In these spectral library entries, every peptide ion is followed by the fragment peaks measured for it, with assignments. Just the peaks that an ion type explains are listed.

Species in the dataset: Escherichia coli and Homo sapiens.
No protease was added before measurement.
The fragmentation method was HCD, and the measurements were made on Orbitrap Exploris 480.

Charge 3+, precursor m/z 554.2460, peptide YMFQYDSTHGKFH
110.071;498 [immonium H],120.081;557 [immonium F],136.076;914 [immonium Y],
156.077;666 [y1],267.116;999 [a2],295.110;148 [b2],
303.143;149 [y2],488.261;171 [y4],546.238;204 [y9 2+],
601.766;320 [y10-NH3 2+],625.324;239 [y5],683.806;282 [y11 2+],
813.406;237 [y7],1091.485;443 [y9]
Conf.: 0.99

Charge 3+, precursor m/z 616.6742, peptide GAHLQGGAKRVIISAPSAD
110.071;271 [immonium H],116.035;32 [y1-H2O],131.081;39 [internal SA-CO],
134.045;311 [y1],157.097;109 [internal PS-CO],159.077;76 [internal SA],
167.082;209 [internal PS-H2O],185.092;220 [internal PS],187.072;31 [y2-H2O],
201.122;35 [internal IS],205.082;382 [y2],223.156;32 [internal HL-CO],
238.118;164 [internal SAP-H2O],248.114;98 [b3-H2O],251.150;58 [internal HL],
256.130;103 [internal SAP],266.125;486 [b3],292.113;56 [y3],
351.215;78 [a4],371.155;88 [y4-H2O],379.209;239 [b4],
389.167;436 [y4],460.201;28 [y5],507.268;154 [b5],
538.312;56 [b11 2+],564.290;52 [b6],594.855;140 [b12 2+],
611.005;31 [prec-NH3 3+],651.394;167 [b13 2+],685.907;91 [b14-H2O 2+],
692.346;33 [b8],694.910;220 [b14 2+],721.425;251 [b15-H2O 2+],
730.429;999 [b15 2+],778.956;52 [b16 2+],813.466;399 [b17-H2O 2+],
822.471;318 [b17 2+],857.985;44 [b18 2+]
Conf.: 0.99